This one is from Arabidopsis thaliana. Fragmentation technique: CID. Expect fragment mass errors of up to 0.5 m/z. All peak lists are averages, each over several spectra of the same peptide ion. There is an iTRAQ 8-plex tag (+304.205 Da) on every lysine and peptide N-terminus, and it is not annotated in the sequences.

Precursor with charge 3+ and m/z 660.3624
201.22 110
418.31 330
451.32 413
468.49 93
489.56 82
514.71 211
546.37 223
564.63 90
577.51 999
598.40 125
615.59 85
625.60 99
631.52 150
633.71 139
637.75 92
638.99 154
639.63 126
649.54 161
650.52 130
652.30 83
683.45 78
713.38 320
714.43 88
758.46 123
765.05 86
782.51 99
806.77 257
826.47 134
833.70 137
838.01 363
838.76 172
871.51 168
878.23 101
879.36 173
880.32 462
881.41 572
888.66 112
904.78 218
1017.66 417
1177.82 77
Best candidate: YSQVVSNALDM[Oxidation]K (99%)
Formula: C72[13C]14H143N21[15N]2O27S | Theoretical neutral mass: 1978.0655 Da | Intensity explained: 38% | Bond coverage: 7 of 11 | Source protein: Small ribosomal subunit protein uS13z/uS13y/uS13x (RPS18A, P34788) | Location: 95-106
Marked peaks: y1 = 451.32; y2 = 598.40; y3 = 713.38; y4 = 826.47; b3 = 683.45; b4 = 782.51; b5 = 881.41; b8²⁺ = 577.51; b9²⁺ = 633.71; b11²⁺ = 765.05; y3+i = 714.43